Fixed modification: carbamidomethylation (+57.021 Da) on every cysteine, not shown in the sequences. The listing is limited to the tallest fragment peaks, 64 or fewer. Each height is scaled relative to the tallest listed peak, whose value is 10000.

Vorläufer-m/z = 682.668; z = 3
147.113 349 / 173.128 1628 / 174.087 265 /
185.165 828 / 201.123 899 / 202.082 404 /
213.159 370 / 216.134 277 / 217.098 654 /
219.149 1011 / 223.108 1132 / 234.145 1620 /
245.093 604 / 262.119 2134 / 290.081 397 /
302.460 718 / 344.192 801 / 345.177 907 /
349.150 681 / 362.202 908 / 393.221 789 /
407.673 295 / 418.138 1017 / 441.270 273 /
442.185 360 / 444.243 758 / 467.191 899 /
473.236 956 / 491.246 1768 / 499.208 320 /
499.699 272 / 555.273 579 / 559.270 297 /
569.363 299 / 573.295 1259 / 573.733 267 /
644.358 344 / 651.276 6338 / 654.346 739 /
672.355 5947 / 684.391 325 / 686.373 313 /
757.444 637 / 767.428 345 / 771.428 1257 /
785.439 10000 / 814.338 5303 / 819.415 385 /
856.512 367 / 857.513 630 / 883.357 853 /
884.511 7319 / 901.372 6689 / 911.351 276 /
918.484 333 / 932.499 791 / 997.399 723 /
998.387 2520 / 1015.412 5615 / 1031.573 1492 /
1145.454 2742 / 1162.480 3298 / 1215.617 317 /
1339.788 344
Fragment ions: 785.439 = b7, 884.511 = b8, 901.372 = y7, 651.276 = y5, 672.355 = b6, 1015.412 = y8, 814.338 = y6, 1162.480 = y9, 1145.454 = y9-NH3, 998.387 = y8-NH3, 262.119 = int FN, 491.246 = y4, 173.128 = a2, 234.145 = y2, 1031.573 = b9, 418.138 = int CEQ, 473.236 = y4-H2O, 362.202 = y3, 345.177 = y3-NH3, 201.123 = b2, 883.357 = y7-H2O, 185.165 = int VL-CO, 344.192 = y3-H2O, 393.221 = b7++, 444.243 = b4, 654.346 = b6-H2O, 997.399 = y8-H2O, 349.150 = int FNS, 757.444 = a7, 555.273 = b5-H2O, 202.082 = int NS, 290.081 = int CE, 213.159 = int VL, 856.512 = a8, 442.185 = y7-H2O++, 147.113 = y1, 767.428 = b7-H2O, 644.358 = a6, 499.208 = y8-H2O++, 1215.617 = b11-NH3, 407.673 = y6++, 216.134 = y2-H2O, 441.270 = int EVLV, 499.699 = y8-NH3++, 174.087 = int NS-CO
Candidates, best first: {"LSDKEVLVFNSYCEQSK": "99%"}
Modified residues: only the fixed ones; Calculated mass: 2044.9776 Da; Bond coverage: 13 of 16; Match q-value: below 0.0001; Protein: Apolipophorins (100120378, A0A7M7G5E8); Position in protein: 2053-2069; Taxon: Nasonia vitripennis

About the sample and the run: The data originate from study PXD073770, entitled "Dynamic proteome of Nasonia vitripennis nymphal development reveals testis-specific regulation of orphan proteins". This sample is of Nasonia vitripennis origin. Proteins were digested with trypsin. Data acquired on Q Exactive HF.